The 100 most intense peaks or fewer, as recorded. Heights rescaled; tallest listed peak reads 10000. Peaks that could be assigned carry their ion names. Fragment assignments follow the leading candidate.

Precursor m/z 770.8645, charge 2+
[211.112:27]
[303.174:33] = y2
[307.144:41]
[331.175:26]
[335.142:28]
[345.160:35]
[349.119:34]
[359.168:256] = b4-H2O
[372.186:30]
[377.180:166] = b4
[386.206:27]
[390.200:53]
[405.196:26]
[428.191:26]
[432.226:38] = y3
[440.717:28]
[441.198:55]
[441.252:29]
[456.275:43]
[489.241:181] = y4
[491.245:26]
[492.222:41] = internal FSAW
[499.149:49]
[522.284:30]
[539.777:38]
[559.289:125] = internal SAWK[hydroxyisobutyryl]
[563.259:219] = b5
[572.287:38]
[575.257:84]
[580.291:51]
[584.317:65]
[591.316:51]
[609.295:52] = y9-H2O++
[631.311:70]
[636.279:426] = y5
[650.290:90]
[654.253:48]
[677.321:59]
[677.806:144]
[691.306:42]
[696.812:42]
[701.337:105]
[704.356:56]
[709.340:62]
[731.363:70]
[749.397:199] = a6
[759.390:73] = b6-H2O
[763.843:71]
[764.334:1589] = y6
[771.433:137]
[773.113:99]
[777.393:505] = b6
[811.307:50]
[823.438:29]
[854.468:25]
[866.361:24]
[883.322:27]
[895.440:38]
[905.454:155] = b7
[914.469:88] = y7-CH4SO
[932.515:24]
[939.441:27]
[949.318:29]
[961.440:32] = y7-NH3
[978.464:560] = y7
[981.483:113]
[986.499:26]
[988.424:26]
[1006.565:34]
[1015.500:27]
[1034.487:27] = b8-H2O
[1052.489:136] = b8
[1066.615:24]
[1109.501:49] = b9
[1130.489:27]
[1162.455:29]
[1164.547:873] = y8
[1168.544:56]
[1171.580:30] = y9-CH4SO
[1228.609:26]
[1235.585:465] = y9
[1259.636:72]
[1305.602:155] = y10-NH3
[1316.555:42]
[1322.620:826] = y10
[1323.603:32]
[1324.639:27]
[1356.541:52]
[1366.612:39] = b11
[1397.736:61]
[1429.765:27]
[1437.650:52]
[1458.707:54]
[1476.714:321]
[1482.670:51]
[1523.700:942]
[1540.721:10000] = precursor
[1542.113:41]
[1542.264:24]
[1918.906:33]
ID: AFSAWK[hydroxyisobutyryl]QM[Oxidation]GEQR (confidence 90%)
Formula: C67H101N19O21S; Error: +0.3 ppm; Share of listed intensity explained: 79%; Backbone bonds with an ion: 10 of 11; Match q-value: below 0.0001

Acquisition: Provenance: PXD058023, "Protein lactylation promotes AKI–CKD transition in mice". Organism(s): Mus musculus. Recorded for this sample: material: kidney. Proteolysis: trypsin. Data acquired on timsTOF Pro. Peaks come from MaxQuant's processed lists, in which most multiply charged fragments are given as 1+.